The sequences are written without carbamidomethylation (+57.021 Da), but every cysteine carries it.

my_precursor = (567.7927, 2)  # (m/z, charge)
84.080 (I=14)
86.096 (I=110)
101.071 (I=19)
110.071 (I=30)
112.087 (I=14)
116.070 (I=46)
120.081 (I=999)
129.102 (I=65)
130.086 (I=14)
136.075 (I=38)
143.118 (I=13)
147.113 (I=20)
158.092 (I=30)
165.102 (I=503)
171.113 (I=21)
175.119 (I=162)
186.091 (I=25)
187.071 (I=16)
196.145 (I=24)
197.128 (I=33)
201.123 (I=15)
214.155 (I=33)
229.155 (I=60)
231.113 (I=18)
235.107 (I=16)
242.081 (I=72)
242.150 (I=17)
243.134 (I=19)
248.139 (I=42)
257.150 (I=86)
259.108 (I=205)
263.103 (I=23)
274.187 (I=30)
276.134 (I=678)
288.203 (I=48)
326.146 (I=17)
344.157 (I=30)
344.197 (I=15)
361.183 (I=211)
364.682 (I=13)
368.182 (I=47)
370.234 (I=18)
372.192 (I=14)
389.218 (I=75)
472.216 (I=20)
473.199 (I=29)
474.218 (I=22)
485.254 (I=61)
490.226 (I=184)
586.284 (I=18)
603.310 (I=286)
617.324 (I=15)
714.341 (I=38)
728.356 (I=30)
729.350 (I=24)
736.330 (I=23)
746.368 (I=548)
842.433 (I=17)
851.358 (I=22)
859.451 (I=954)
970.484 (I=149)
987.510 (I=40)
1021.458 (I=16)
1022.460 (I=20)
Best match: FQIE[Methyl]IEGER [0.90]
Mods: methylation on E4 | Theoretical neutral mass: 1133.5717 Da | Intensity explained: 80% | Observed mass: 1133.571 Da | Order not fixed by the main ion series: G7-E8
Peak labels: 86.096 -> imm(L/I) | 101.071 -> imm(Q) | 112.087 -> imm(R-17) | 120.081 -> imm(F) | 158.092 -> y1-17 | 175.119 -> y1 | 187.071 -> internal-EG | 214.155 -> internal-QI-28 | 229.155 -> internal-IE[Methyl]-28 | 242.150 -> internal-QI | 243.134 -> internal-IE | 248.139 -> a2 | 257.150 -> internal-IE[Methyl] | 259.108 -> b2-17 | 276.134 -> b2 | 344.157 -> y3-17 | 361.183 -> y3 | 364.682 -> y6-18(2+) | 370.234 -> internal-IE[Methyl]I | 372.192 -> b3-17 | 389.218 -> b3 | 472.216 -> y4-18 | 473.199 -> y4-17 | 485.254 -> y8-18(2+) | 490.226 -> y4 | 586.284 -> y5-17 | 603.310 -> y5 | 728.356 -> y6-18 | 746.368 -> y6 | 842.433 -> y7-17 | 859.451 -> y7 | 970.484 -> y8-17 | 987.510 -> y8

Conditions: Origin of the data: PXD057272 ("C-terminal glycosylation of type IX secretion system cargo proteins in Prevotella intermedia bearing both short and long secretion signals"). Derived from Prevotella intermedia ATCC 25611 = DSM 20706. The sample: strain: ATCC 25611; medium: brain-heart infusion and tryptic soy broth with hemin, vitamin K and cysteine; time: 24 h growth. Protease used: trypsin. The instrument was Orbitrap Fusion Lumos.